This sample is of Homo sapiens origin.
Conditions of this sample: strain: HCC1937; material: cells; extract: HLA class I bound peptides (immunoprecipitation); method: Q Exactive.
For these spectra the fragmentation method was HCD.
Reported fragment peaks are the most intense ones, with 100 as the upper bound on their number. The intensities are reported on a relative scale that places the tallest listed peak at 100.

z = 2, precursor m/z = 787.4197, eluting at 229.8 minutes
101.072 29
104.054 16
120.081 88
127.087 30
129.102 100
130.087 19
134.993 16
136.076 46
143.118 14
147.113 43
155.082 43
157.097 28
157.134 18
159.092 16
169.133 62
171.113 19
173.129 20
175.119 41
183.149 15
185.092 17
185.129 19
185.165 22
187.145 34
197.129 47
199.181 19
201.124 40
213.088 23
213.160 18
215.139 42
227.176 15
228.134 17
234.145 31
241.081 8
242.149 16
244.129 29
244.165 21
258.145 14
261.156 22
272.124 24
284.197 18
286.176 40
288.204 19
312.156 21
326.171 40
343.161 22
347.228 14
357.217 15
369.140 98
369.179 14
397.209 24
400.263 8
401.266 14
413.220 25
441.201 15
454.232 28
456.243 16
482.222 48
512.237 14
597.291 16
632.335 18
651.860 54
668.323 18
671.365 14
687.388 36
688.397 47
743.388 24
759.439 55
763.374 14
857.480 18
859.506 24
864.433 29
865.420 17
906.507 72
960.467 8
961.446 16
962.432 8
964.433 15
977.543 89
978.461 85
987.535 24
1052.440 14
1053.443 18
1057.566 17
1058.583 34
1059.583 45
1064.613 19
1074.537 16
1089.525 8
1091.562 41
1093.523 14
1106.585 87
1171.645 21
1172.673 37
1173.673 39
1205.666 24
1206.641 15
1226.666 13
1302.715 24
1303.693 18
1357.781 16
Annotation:
m/z 147.113: y1 +K
m/z 234.145: y2 +S
m/z 347.228: y3 +L
m/z 688.397: y6 +QNV
m/z 759.439: y7 +A
m/z 906.507: y8 +F
m/z 977.543: y9 +A
m/z 1106.585: y10 +E
m/z 1205.666: y11 +V
m/z 1302.715: y12 +P
m/z 651.860: y12++
m/z 157.097: b2 +GV
m/z 272.124: b3 +D
m/z 369.179: b4 +P
m/z 597.291: b6 +VE
m/z 668.323: b7 +A
m/z 130.087: y1-NH3
m/z 671.365: y6-NH3
m/z 129.102: a2
m/z 244.129: a3
m/z 312.156: int VDP
m/z 326.171: int PVE
m/z 397.209: int PVEA
m/z 441.201: int DPVE
m/z 101.072: Q immonium
m/z 120.081: F immonium
Plausible peptides: {"GVDPVEAFAQNVLSK": "99%"}
Molecular formula: C70H112N18O23
Explained intensity: 36%
Protein: FACT complex subunit SSRP1 (SSRP1, Q08945)
Residues: 174-188
Taxon: Homo sapiens